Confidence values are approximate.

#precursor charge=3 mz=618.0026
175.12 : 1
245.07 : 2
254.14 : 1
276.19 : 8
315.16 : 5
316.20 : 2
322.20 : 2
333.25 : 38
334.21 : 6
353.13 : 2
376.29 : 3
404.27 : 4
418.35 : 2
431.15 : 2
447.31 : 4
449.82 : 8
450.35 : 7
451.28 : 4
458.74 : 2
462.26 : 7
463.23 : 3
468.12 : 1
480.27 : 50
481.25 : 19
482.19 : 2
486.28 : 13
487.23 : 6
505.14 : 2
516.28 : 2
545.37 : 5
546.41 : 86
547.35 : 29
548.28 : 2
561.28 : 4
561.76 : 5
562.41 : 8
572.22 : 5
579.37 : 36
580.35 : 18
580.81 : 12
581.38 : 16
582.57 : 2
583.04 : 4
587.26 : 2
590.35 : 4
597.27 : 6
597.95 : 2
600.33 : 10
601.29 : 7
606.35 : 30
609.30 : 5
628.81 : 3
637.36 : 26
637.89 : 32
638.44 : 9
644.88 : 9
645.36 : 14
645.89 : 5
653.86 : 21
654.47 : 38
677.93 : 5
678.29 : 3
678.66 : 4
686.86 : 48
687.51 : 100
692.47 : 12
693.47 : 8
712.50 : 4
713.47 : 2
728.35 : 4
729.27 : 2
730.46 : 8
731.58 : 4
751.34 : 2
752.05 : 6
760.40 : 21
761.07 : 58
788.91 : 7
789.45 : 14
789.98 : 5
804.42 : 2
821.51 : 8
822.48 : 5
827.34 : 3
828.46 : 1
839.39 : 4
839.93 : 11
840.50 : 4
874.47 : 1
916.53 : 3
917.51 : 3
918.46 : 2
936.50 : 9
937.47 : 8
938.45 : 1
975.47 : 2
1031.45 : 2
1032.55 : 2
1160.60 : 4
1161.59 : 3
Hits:
1) (tmtpro)-AAVPSWDEIVFGTR, 99%
Modified residues: a TMTpro tag on the N-terminus
Molecular formula: C79[13C]7H131N19[15N]2O24
Bond coverage: 12 of 13
Neutral mass: 1850.986 Da
Peak assignments:
175.12	y1
276.19	y2
333.25	y3
480.27	y4
579.37	y5
692.47	y6
821.51	y7
936.50	y8
653.86	y11^2
376.29	b1
447.31	b2
546.41	b3
730.46	b5
916.53	b6
516.28	b7^2
1160.60	b8
580.81	b8^2
637.36	b9^2
686.86	b10^2
760.40	b11^2
839.93	b13^2
462.26	y4-18
644.88	y11-18^2
712.50	b5-18
481.25	y4 M+1
547.35	b3 M+1
580.35	y5 M+1
713.47	b5-18 M+1
731.58	b5 M+1
822.48	y7 M+1
1161.59	b8 M+1

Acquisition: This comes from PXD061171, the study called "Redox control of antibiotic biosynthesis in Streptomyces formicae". Taxonomy: Streptomyces formicae. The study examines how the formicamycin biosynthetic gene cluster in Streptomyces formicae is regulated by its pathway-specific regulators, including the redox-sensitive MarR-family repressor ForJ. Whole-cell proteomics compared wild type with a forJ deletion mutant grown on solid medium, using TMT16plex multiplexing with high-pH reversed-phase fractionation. The sample: material: whole-cell biomass; medium: SFM agar; time: 5 days growth. enzyme=trypsin. The instrument in this experiment was Orbitrap Eclipse; ions were fragmented by CID. Fragment tolerance: 0.5 m/z.